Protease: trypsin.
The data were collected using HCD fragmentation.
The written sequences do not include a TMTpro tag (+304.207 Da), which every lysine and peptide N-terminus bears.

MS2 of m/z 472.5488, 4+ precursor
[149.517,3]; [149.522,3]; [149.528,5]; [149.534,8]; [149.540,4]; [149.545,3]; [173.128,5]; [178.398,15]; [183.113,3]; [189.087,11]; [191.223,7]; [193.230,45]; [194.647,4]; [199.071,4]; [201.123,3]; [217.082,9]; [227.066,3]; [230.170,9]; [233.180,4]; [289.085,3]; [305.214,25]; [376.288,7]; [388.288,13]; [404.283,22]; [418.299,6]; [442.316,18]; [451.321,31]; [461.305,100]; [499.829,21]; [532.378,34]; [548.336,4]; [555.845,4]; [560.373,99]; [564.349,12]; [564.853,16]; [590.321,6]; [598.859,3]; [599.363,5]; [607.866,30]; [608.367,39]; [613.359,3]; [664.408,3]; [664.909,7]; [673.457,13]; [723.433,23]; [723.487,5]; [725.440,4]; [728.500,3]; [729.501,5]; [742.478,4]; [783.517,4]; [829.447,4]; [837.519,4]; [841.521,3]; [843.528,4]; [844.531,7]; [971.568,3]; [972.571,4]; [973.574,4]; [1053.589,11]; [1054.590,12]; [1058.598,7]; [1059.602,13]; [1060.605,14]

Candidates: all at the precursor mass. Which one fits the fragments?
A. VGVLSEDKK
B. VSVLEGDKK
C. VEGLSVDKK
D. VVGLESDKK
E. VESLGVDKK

Select A (VGVLSEDKK).

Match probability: 99%
Peak labels: [(173.128, "internal LS-CO"), (183.113, "internal LS-H2O"), (189.087, "internal SE-CO"), (199.071, "internal SE-H2O"), (201.123, "internal LS"), (217.082, "internal SE"), (305.214, "tag ion"), (376.288, "a1"), (404.283, "b1"), (442.316, "y2++"), (451.321, "y1"), (461.305, "b2"), (499.829, "y3++"), (532.378, "a3"), (548.336, "internal DK"), (560.373, "b3"), (564.349, "y4++"), (564.853, "y4++ isotope"), (598.859, "y5-H2O++"), (607.866, "y5++"), (608.367, "y5++ isotope"), (664.408, "y6++"), (673.457, "b4"), (742.478, "b5-H2O")]